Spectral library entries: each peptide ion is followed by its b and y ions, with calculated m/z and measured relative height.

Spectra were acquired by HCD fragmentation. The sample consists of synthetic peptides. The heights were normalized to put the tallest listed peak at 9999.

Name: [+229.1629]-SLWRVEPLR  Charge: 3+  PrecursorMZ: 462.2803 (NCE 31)
• 175.119; 7997 y1
• 193.132; 500 y3++
• 288.203; 200 y2
• 307.187; 100 y5++
• 317.202; 1000 b1
• 385.256; 7201 y3
• 386.737; 3999 b4++
• 430.286; 4599 b2
• 436.271; 1100 b5++
• 478.277; 500 y7++
• 500.793; 9999 b6++
• 514.298; 2700 y4
• 534.819; 700 y8++
• 549.319; 4199 b7++
• 605.861; 7099 b8++
• 613.367; 4199 y5
• 616.366; 3501 b3
• 1000.578; 100 b6

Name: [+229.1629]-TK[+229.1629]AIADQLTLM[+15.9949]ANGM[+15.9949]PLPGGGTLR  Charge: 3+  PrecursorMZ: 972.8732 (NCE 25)
• 529.834; 3332 b6++
• 593.863; 1666 b7++
• 650.405; 3332 b8++
• 657.368; 9999 y7
• 700.929; 3332 b9++
• 757.471; 3332 b10++
• 830.989; 4167 b11++
• 866.508; 3332 b12++
• 867.505; 9999 y9
• 923.529; 3332 b13++
• 1025.557; 5834 b15++
• 1058.661; 833 b6
• 1071.562; 1666 y11
• 1130.626; 5000 b17++
• 1185.604; 1666 y12
• 1256.642; 1666 y13
• 1299.804; 833 b8
• 1403.677; 1666 y14

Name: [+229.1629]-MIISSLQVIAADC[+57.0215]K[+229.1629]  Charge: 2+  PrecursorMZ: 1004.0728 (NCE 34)
• 361.211; 6201 b1
• 376.276; 2300 y1
• 474.295; 7797 b2
• 536.306; 9999 y2
• 587.379; 6298 b3
• 651.333; 2800 y3
• 674.411; 2900 b4
• 722.370; 3798 y4
• 761.443; 2800 b5
• 793.408; 5698 y5
• 874.527; 2700 b6
• 906.492; 4499 y6
• 1002.586; 4299 b7
• 1005.560; 2400 y7
• 1101.654; 3501 b8
• 1133.619; 1899 y8
• 1214.738; 1999 b9
• 1246.703; 1000 y9
• 1285.775; 1100 b10
• 1333.735; 1100 y10
• 1356.812; 400 b11
• 1420.767; 2199 y11
• 1471.839; 800 b12
• 1533.851; 1100 y12
• 1646.935; 500 y13

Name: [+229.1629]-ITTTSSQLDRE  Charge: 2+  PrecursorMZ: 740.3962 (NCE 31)
• 148.060; 400 y1
• 304.162; 9999 y2
• 343.254; 7001 b1
• 419.188; 500 y3
• 444.302; 1899 b2
• 532.273; 300 y4
• 545.350; 1000 b3
• 646.397; 1200 b4
• 666.870; 3798 b10++
• 733.429; 1500 b5
• 747.363; 500 y6
• 820.461; 800 b6
• 834.395; 700 y7
• 935.443; 600 y8
• 948.520; 1200 b7
• 1036.491; 1300 y9
• 1061.604; 700 b8
• 1137.538; 3701 y10
• 1176.631; 2700 b9

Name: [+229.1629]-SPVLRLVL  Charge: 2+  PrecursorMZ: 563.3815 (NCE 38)
• 132.102; 300 y1
• 231.170; 2199 y2
• 317.202; 7900 b1
• 391.758; 9999 b5++
• 405.284; 400 y7++
• 448.300; 2500 b6++
• 497.834; 4699 b7++
• 500.355; 700 y4
• 513.323; 8998 b3
• 613.440; 700 y5
• 626.407; 2300 b4
• 712.508; 500 y6
• 809.561; 9398 y7

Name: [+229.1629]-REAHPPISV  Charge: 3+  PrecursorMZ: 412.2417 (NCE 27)
• 118.086; 1500 y1
• 205.118; 3000 y2
• 293.679; 100 b3++
• 362.209; 9999 b4++
• 410.735; 4299 b5++
• 415.255; 100 y4
• 459.261; 2300 b6++
• 512.308; 1000 y5
• 515.314; 300 b2
• 515.803; 5097 b7++
• 559.319; 2400 b8++
• 586.351; 100 b3
• 723.410; 1100 b4

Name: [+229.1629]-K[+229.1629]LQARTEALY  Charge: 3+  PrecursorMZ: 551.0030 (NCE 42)
• 182.081; 7640 y1
• 294.218; 3146 b1++
• 295.165; 1460 y2
• 350.760; 2134 b2++
• 414.789; 5279 b3++
• 450.308; 2696 b4++
• 528.358; 1123 b5++
• 578.882; 674 b6++
• 587.428; 449 b1
• 643.403; 9999 b7++
• 678.922; 2696 b8++
• 700.512; 337 b2
• 752.394; 449 y6
• 823.431; 786 y7
• 828.571; 337 b3
• 899.608; 225 b4
• 951.489; 562 y8
• 1064.573; 1123 y9
• 1285.799; 337 b7

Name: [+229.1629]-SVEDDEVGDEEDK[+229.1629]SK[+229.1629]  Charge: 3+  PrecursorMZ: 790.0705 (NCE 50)
• 317.202; 9999 b1
• 376.276; 2199 y1
• 410.786; 400 y3++
• 416.271; 2900 b2
• 463.308; 3100 y2
• 545.313; 2199 b3
• 660.340; 3999 b4
• 775.367; 7001 b5
• 820.566; 400 y3
• 904.410; 1600 b6
• 1003.478; 300 b7
• 1175.526; 300 b9

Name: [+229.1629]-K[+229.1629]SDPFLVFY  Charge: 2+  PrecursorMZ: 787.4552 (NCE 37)
• 182.081; 267 y1
• 329.150; 1067 y2
• 443.774; 1067 b4++
• 517.308; 9999 b5++
• 573.850; 9869 b6++
• 587.428; 400 b1
• 623.384; 2933 b7++
• 674.460; 133 b2
• 696.918; 267 b8++
• 789.487; 2400 b3
• 1033.608; 933 b5
• 1146.692; 1067 b6
• 1245.761; 267 b7

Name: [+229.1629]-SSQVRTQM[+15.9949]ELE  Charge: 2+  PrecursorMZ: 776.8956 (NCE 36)
• 148.060; 2400 y1
• 261.145; 4399 y2
• 317.202; 4399 b1
• 394.235; 3200 b5++
• 404.234; 1600 b2
• 444.759; 1999 b6++
• 508.788; 4399 b7++
• 532.293; 4599 b3
• 582.306; 1400 b8++
• 631.361; 5400 b4
• 646.827; 9999 b9++
• 703.369; 5000 b10++
• 787.462; 1200 b5
• 888.510; 800 b6
• 922.430; 600 y7
• 1016.569; 800 b7
• 1236.589; 400 y10